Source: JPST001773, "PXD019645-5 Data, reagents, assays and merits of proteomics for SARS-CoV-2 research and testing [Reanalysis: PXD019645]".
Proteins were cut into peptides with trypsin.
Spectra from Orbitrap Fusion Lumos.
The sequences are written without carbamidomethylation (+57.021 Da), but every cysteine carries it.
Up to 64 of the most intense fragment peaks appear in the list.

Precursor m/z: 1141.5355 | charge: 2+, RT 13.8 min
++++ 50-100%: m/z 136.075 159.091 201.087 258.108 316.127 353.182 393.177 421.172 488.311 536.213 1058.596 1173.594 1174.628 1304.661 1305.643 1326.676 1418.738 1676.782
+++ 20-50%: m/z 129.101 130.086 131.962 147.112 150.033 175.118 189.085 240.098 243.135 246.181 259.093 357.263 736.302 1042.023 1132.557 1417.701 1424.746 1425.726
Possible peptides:
1. AEGYWEELMDTTRPDIEVK 0.99
Mods: none | Molecular formula: C100H152N24O35S | Matched intensity: 60% | Backbone bonds with an ion: 10 of 18 | Order not fixed by the main ion series: A1-E2, W5-E6, E7-L8, T11-D15, I16-E17
Peak identities: [(147.112, "y1"), (246.181, "y2"), (488.311, "y4"), (1058.596, "y9"), (1173.594, "y10"), (1304.661, "y11"), (201.087, "b2"), (258.108, "b3"), (421.172, "b4"), (736.302, "b6"), (129.101, "y1-H2O"), (130.086, "y1-NH3"), (240.098, "b3-H2O"), (393.177, "a4"), (243.135, "int EL"), (259.093, "int EE"), (316.127, "int WE"), (536.213, "int EGYW"), (136.075, "imm Y"), (159.091, "imm W")]